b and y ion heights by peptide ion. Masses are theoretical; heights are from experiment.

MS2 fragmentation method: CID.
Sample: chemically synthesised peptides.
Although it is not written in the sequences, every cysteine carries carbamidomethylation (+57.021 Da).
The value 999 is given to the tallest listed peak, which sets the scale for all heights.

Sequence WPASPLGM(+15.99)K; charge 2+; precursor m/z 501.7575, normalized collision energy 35
147.113 17 y1
281.157 54 y5^2
284.139 212 b2
294.148 21 y2
324.673 9 y6^2
351.170 124 y3
355.176 191 b3
360.191 20 y7^2
408.718 872 y8^2
442.208 99 b4
464.254 46 y4
539.261 4 b5
561.307 439 y5
648.339 999 y6
652.345 28 b6
709.367 27 b7
719.376 875 y7
816.428 928 y8
856.402 75 b8

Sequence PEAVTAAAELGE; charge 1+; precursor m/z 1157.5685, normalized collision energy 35
397.208 56 b4
447.209 1 y4
498.256 51 b5
518.246 5 y5
569.293 115 b6
589.283 11 y6
640.330 150 b7
660.320 28 y7
711.367 159 b8
761.368 59 y8
840.410 603 b9
860.436 18 y9
931.473 8 y10
953.494 999 b10
1010.515 398 b11
1060.516 3 y11

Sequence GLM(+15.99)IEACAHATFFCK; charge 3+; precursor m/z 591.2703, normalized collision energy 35
171.113 12 b2
301.144 3 y4^2
307.143 2 y2
318.148 137 b3
387.186 11 y6^2
431.232 38 b4
454.212 9 y3
455.716 21 y7^2
491.234 22 y8^2
535.742 31 b10^2
560.275 72 b5
571.250 129 y9^2
601.280 16 y4
606.768 223 y10^2
631.312 16 b6
659.800 3 b12^2
671.289 446 y11^2
702.328 13 y5
727.831 999 y12^2
733.334 6 b13^2
773.365 24 y6
791.343 11 b7
801.349 756 y13^2
813.349 24 b14^2
862.380 2 b8
910.424 7 y7
981.461 2 y8
999.439 1 b9
1212.529 1 y10

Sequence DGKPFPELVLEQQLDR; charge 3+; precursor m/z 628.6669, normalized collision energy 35
175.119 2 y1
199.605 3 b4^2
202.119 1 y3^2
266.148 9 y4^2
273.140 13 b5^2
290.146 402 y2
301.151 69 b3
321.666 48 b6^2
330.177 59 y5^2
386.187 45 b7^2
394.698 57 y6^2
398.203 5 b4
403.230 313 y3
442.729 439 b8^2
451.241 370 y7^2
500.775 148 y8^2
531.289 335 y4
545.272 124 b5
548.805 347 b10^2
557.317 51 y9^2
613.327 309 b11^2
621.838 1 y10^2
642.325 99 b6
659.347 529 y5
670.364 46 y11^2
677.356 309 b12^2
741.385 464 b13^2
771.367 229 b7
788.390 734 y6
792.425 61 y13^2
797.927 999 b14^2
855.441 539 b15^2
856.473 125 y14^2
884.451 406 b8
901.474 416 y7
983.520 459 b9
1000.542 57 y8
1096.604 97 b10
1113.626 6 y9
1225.646 46 b11
1242.669 1 y10
1339.722 1 y11
1353.705 8 b12

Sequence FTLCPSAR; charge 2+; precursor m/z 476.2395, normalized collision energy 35
175.119 12 y1
246.156 18 y2
249.123 364 b2
295.639 25 y5^2
333.188 15 y3
352.181 506 y6^2
362.207 31 b3
402.705 83 y7^2
430.241 999 y4
522.238 288 b4
590.271 730 y5
619.291 4 b5
703.356 989 y6
706.323 9 b6
777.360 11 b7
804.403 76 y7

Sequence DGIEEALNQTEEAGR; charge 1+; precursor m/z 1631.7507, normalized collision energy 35
561.263 2 y5
615.262 4 b6
662.310 8 y6
728.346 3 b7
790.369 6 y7
842.389 1 b8
904.412 18 y8
970.448 4 b9
1017.496 11 y9
1071.495 12 b10
1088.533 133 y10
1200.538 9 b11
1217.576 100 y11
1329.580 5 b12
1346.618 11 y12
1400.618 1 b13
1457.639 3 b14
1459.702 20 y13
1516.724 999 y14

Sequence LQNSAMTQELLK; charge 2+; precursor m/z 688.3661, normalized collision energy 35
242.150 170 b2
260.197 35 y2
356.193 52 b3
366.219 12 y6^2
373.281 35 y3
443.225 55 b4
467.257 1 y8^2
502.324 90 y4
510.773 4 y9^2
514.262 84 b5
567.795 22 y10^2
630.382 100 y5
631.824 90 y11^2
645.302 61 b6
731.430 323 y6
746.350 17 b7
862.470 512 y7
874.409 36 b8
933.507 334 y8
1003.451 37 b9
1020.539 240 y9
1116.535 122 b10
1134.582 999 y10
1229.620 100 b11
1262.641 2 y11

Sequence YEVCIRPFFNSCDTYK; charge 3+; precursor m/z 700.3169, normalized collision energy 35
293.113 139 b2
310.176 2 y2
392.182 26 b3
411.202 32 b6^2
411.224 32 y3
444.182 4 y7^2
459.729 2 b7^2
517.716 4 y8^2
526.251 5 y4
533.263 4 b8^2
552.212 18 b4
591.250 4 y9^2
606.797 8 b9^2
639.777 34 y10^2
665.296 28 b5
686.281 22 y5
717.827 160 y11^2
773.313 24 y6
774.369 81 y12^2
787.350 2 b12^2
821.397 26 b6
887.356 21 y7
895.387 37 b14^2
903.919 999 y14^2
976.919 3 b15^2
1034.425 7 y8
1065.519 3 b8
1181.493 3 y9
1212.587 4 b9
1278.546 16 y10
1326.630 1 b10

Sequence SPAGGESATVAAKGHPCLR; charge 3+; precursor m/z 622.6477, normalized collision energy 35
175.119 1 y1
185.092 35 b2
256.129 66 b3
273.147 3 y4^2
288.203 10 y2
313.151 39 b4
341.676 14 y5^2
370.172 44 b5
370.187 44 y6^2
434.235 25 y7^2
448.234 12 y3
499.215 47 b6
505.272 35 y9^2
545.286 158 y4
592.799 46 b14^2
605.330 420 y11^2
640.848 78 y12^2
657.284 16 b8
661.328 52 b15^2
682.345 44 y5
684.364 242 y13^2
739.367 150 y6
748.886 125 y14^2
758.332 22 b9
777.396 350 y15^2
789.870 10 b17^2
805.907 999 y16^2
841.426 834 y17^2
846.412 31 b18^2
857.400 34 b10
867.462 26 y7
928.437 12 b11
938.499 26 y8
999.474 11 b12
1009.536 23 y9
1108.604 4 y10
1127.569 4 b13
1184.591 3 b14
1209.652 4 y11
1321.650 4 b15

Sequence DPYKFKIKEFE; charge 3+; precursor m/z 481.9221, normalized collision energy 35
148.060 94 y1
213.087 63 b2
295.129 42 y2
326.160 4 b5^2
333.179 166 y5^2
376.150 27 b3
390.208 73 b6^2
397.226 33 y6^2
446.750 51 b7^2
470.761 156 y7^2
504.245 27 b4
510.797 17 b8^2
534.808 137 y8^2
552.266 114 y4
575.319 51 b9^2
616.340 999 y9^2
648.853 455 b10^2
651.314 31 b5
665.350 484 y5
779.409 42 b6
793.445 34 y6
892.493 1 b7
940.514 21 y7
1020.588 3 b8
1068.609 1 y8

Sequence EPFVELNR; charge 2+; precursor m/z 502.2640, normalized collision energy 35
175.119 29 y1
227.103 5 b2
289.162 230 y2
315.682 5 y5^2
374.171 3 b3
389.216 328 y6^2
402.246 493 y3
531.289 999 y4
602.282 4 b5
630.357 144 y5
715.366 28 b6
777.425 80 y6
829.409 1 b7
874.478 3 y7

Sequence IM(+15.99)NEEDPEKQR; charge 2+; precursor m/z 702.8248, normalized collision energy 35
261.127 31 b2
303.178 50 y2
329.188 1 y5^2
375.170 27 b3
431.272 105 y3
451.222 8 y7^2
504.212 64 b4
515.744 12 y8^2
560.315 10 y4
572.765 192 y9^2
633.255 34 b5
646.283 181 y10^2
657.368 999 y5
748.282 291 b6
772.395 132 y6
901.437 146 y7
974.377 51 b8
1030.480 51 y8
1102.472 23 b9
1144.523 170 y9
1230.531 20 b10
1291.558 2 y10